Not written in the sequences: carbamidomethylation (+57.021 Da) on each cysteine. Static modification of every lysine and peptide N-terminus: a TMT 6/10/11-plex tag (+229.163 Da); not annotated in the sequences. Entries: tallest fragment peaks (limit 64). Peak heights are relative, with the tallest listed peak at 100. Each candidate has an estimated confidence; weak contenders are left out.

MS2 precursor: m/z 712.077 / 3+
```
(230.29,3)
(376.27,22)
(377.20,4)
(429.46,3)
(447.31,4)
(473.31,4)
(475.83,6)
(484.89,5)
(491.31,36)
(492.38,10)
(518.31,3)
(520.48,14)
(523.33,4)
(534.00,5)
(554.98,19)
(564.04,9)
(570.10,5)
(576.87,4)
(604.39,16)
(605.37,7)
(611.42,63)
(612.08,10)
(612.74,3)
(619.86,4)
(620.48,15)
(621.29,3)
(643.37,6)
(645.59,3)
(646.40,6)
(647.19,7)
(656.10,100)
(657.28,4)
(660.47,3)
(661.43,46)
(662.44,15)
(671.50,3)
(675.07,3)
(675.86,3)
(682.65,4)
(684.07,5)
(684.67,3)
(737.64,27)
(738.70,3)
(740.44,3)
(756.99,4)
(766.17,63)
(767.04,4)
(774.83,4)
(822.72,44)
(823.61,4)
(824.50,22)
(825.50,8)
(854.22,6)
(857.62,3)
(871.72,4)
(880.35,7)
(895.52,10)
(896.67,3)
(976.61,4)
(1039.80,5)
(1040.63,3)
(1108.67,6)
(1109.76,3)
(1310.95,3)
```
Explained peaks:
y1	376.27
y1 M+1	377.20
y2-H2O	473.31
y2	491.31
y2 M+1	492.38
b8²⁺	520.48
b9-H2O²⁺	554.98
b9²⁺	564.04
y3	604.39
y3 M+1	605.37
b10-H2O²⁺	611.42
b10²⁺	620.48
y4-H2O	643.37
b11²⁺	656.10
y4	661.43
y4 M+1	662.44
b12²⁺	737.64
b13-H2O²⁺	756.99
b13²⁺	766.17
b14²⁺	822.72
y5	824.50
y5 M+1	825.50
y6	895.52
b9-H2O	1108.67
b9-H2O M+1	1109.76
Shortlist:
  IINEPTAASLAYGLDK | very high, 99%
PTMs: only the fixed ones
Calculated monoisotopic mass: 2133.2087 Da
Intensity explained: 78%
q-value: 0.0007
Protein: Heat shock protein 70 (PCAL00307_LOCUS15665, A0A7S4A1B9)
Residues: 92-107
Organism: Pelagomonas calceolata
Measured neutral mass: 2133.209 Da
Order not shown by the fragments: I1-A8

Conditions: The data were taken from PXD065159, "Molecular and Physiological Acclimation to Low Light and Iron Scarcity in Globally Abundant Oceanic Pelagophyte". Material from Pelagomonas calceolata was analysed. Recorded for this sample: strain: CCMP1756; material: cells; medium: Aquil synthetic seawater; mixed conditions: iron replete, deplete and resupply at high and low light, day and night, plus pooled reference; fraction: 3. Enzyme: trypsin. Acquisition details: instrument LTQ Orbitrap Velos, fragmentation CID. Fragment masses are of low resolution, good to about 0.5 m/z.